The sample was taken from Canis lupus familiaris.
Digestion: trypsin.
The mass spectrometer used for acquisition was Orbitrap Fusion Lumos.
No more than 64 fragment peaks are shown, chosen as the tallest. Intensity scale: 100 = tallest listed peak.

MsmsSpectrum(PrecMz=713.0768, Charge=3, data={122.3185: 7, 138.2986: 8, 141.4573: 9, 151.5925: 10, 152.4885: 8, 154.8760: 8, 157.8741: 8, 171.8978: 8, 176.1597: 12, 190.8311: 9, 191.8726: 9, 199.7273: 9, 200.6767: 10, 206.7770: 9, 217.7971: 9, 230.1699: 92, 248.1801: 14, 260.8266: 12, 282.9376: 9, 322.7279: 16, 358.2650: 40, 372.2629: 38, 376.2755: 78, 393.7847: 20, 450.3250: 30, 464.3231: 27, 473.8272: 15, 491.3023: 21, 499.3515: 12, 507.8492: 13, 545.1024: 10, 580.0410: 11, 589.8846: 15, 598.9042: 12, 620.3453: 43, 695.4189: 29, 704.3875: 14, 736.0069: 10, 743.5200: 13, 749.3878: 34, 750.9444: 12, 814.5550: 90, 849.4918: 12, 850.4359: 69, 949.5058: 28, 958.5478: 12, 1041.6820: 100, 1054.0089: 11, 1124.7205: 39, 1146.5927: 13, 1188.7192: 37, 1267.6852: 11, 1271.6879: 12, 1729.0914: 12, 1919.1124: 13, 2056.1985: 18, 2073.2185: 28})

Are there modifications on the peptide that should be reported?
Yes. Modification list: a TMT 6/10/11-plex tag on the N-terminus, a TMT 6/10/11-plex tag on K1, oxidation on M7 and a TMT 6/10/11-plex tag on K13.

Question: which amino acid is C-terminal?
Lysine, K.

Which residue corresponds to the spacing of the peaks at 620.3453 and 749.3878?
Spacing 129.0425 -> glutamate (E), residue mass 129.0426.

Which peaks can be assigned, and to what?
376.28 y1 +K[TMT6plex]; 491.30 y2 +D; 620.35 y3 +E; 749.39 y4 +E; 850.44 y5 +T; 949.51 y6 +V; 322.73 b2++ +[TMT6plex]-K[TMT6plex]G; 743.52 b3 +V; 372.26 b3++; 814.56 b4 +A; 464.32 b5++ +I; 1041.68 b6 +N; 1188.72 b7 +M[Oxidation]; 358.27 y1-H2O; 1124.72 b7-CH4SO; 230.17 intact tag

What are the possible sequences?
[TMT6plex]-K[TMT6plex]GVAINM[Oxidation]VTEEDK[TMT6plex], 99%

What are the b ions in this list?
b2, b3, b4, b5, b6 and b7.

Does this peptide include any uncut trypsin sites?
Total missed: 1 (after K1).